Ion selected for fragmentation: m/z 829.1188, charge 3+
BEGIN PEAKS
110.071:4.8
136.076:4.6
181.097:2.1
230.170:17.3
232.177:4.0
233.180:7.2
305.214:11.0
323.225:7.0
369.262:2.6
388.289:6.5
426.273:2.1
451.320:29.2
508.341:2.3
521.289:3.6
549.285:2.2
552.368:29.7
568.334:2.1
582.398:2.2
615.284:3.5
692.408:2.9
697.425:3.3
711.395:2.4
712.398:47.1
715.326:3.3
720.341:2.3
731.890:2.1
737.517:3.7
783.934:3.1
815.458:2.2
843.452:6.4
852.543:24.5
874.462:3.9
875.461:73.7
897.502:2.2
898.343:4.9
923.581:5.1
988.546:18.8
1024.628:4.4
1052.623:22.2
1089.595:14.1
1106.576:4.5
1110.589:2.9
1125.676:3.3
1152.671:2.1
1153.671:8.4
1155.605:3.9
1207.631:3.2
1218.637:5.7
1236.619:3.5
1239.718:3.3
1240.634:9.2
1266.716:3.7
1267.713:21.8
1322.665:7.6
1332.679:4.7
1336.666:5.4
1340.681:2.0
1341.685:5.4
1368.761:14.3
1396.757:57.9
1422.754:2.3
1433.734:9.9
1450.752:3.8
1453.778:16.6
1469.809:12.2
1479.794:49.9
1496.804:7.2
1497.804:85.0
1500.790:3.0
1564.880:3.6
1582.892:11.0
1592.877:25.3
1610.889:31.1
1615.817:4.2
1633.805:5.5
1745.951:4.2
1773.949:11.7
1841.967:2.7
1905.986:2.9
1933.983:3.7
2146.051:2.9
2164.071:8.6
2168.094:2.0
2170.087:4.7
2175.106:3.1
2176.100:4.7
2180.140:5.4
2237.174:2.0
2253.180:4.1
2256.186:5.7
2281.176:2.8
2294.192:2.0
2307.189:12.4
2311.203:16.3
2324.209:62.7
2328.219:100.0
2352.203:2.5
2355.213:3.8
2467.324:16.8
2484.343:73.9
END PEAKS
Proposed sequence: (tmtpro)-K(tmtpro)DAETNETIYC(cam)TK(tmtpro)
Confidence: near certain
Not ruled out: none close
Modified residues: a TMTpro tag on the N-terminus, a TMTpro tag on K1, carbamidomethylation on C11 and a TMTpro tag on K13; Elemental formula: C89[13C]21H180N20[15N]6O35S; Precursor error: -0.2 ppm; Share of listed intensity explained: 55%; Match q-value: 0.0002; Stretches of unproven order: none
Labelled peaks: immonium Y = 136.076, tag ion = 305.214, b1(2+) = 369.262, y1 = 451.320, y2 = 552.368, b5-H2O(2+) = 568.334, y3 = 712.398, b1 = 737.517, b2 = 852.543, y4 = 875.461, b3 = 923.581, y5 = 988.546, a4 = 1024.628, b4 = 1052.623, y6 = 1089.595, a5 = 1125.676, b5 = 1153.671, y7 = 1218.637, a6 = 1239.718, b6 = 1267.713, y8 = 1332.679, a7 = 1368.761, b7 = 1396.757, y9 = 1433.734, a8 = 1469.809, b8-H2O = 1479.794, b8 = 1497.804, a9 = 1582.892, b9-H2O = 1592.877, b9 = 1610.889, y11 = 1633.805, a10 = 1745.951, b10 = 1773.949, a11 = 1905.986, b11 = 1933.983

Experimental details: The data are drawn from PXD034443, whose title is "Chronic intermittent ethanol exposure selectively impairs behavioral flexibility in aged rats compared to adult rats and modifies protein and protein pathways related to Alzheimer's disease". The sample analysed here came from Rattus norvegicus. Conditions of this sample: material: hippocampus; time: young adult (8 weeks old at start); tmt mix: ethanol gavage and water gavage rats; fraction: 1. Enzyme: trypsin. Mass spectrometer used: Q Exactive HF.